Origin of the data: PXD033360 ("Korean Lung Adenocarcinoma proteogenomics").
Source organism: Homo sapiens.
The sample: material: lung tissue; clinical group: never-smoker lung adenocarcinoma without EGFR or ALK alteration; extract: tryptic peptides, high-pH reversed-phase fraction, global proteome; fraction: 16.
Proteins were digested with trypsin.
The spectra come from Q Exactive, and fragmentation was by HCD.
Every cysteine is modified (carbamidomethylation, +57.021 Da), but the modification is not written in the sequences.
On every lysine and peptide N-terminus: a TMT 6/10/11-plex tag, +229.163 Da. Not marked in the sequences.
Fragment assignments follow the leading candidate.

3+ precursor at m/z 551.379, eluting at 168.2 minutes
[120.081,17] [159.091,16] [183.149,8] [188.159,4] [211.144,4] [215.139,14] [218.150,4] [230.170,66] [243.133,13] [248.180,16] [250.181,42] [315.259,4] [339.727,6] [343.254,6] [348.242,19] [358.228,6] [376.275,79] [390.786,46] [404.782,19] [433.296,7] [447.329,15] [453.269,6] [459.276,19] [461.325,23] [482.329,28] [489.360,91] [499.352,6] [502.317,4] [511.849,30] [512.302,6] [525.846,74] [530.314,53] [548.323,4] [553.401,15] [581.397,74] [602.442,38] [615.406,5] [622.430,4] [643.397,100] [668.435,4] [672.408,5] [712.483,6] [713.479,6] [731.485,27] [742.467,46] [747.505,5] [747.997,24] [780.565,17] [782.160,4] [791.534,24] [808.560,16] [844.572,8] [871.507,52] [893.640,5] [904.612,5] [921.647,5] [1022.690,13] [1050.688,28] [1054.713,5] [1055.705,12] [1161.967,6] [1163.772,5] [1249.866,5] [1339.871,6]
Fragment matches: {"376.275": "y1+", "489.360": "y2+", "602.442": "y3+", "731.485": "y4+", "844.572": "y5+", "1054.713": "y7+", "343.254": "b1+", "499.352": "b2+", "250.181": "b2++", "348.242": "b4++", "808.560": "b5+", "404.782": "b5++", "921.647": "b6+", "461.325": "b6++", "1050.688": "b7+", "525.846": "b7++", "1163.772": "b8+", "713.479": "y4-H2O+", "482.329": "b2-NH3+", "581.397": "b3-NH3+", "339.727": "b4-NH3++", "791.534": "b5-NH3+", "904.612": "b6-NH3+", "315.259": "a1+", "780.565": "a5+", "1022.690": "a7+", "183.149": "internal PL-CO", "211.144": "internal PL", "215.139": "internal LE-CO", "243.133": "internal LE", "453.269": "internal PLLE", "230.170": "intact tag"}
Potential peptides:
- LRVPLLEILK, 99%
Modified residues: only the fixed ones; Explained intensity: 59%; Bond coverage: 9 of 9; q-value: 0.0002; Measured neutral mass: 1651.115 Da